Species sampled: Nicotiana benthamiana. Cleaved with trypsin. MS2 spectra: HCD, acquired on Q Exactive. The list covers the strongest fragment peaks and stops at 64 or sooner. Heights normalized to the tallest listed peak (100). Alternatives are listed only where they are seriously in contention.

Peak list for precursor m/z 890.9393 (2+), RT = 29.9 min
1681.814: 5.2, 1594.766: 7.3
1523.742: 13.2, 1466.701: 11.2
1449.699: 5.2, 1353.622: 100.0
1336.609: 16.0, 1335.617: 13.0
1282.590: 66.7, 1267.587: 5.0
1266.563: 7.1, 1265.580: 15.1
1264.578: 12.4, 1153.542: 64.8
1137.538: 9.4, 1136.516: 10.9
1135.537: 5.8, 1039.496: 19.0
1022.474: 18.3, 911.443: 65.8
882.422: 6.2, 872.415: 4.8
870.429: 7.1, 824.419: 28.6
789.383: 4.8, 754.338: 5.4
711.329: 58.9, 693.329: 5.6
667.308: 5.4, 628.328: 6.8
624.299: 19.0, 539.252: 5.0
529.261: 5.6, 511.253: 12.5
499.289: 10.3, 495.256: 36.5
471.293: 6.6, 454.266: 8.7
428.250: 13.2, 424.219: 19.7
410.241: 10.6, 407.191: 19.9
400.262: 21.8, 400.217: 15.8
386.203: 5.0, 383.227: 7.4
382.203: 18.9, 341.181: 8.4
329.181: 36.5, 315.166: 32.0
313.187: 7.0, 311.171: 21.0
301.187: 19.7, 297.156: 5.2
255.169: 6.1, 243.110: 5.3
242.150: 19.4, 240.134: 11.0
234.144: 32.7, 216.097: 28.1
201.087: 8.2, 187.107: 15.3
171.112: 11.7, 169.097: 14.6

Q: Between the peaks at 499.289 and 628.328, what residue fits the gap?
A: Gap 129.039: glutamate (E), residue mass 129.043.

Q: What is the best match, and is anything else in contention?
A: VSAGLAENQSLSEAW[Trp->Kynurenin]SK
P(correct): 90%
Other possibilities: none close

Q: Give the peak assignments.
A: [(169.097, "b(2)-18"), (171.112, "int GL"), (187.107, "b(2)"), (201.087, "int AE"), (216.097, "int QS"), (234.144, "y(2)"), (240.134, "b(3)-18"), (242.150, "int AGL"), (243.110, "int NQ"), (297.156, "b(4)-18"), (311.171, "int QSL-18"), (313.187, "int AGLA"), (315.166, "b(4)"), (329.181, "int QSL"), (407.191, "y(3)-17"), (410.241, "b(5)-18"), (424.219, "y(3)"), (428.250, "b(5)"), (471.293, "a(6)"), (495.256, "y(4)"), (499.289, "b(6)"), (511.253, "y(9)-18^2"), (624.299, "y(5)"), (628.328, "b(7)"), (711.329, "y(6)"), (789.383, "y(15)-17^2"), (824.419, "y(7)"), (870.429, "b(9)"), (882.422, "p-17^2"), (911.443, "y(8)"), (1022.474, "y(9)-17"), (1039.496, "y(9)"), (1135.537, "y(10)-18"), (1136.516, "y(10)-17"), (1153.542, "y(10)"), (1264.578, "y(11)-18"), (1265.580, "y(11)-18 isotope"), (1282.590, "y(11)"), (1335.617, "y(12)-18"), (1336.609, "y(12)-17"), (1353.622, "y(12)"), (1449.699, "y(13)-17"), (1466.701, "y(13)"), (1523.742, "y(14)"), (1594.766, "y(15)"), (1681.814, "y(16)")]

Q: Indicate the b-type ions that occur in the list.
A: b2, b4, b5, b6, b7 and b9.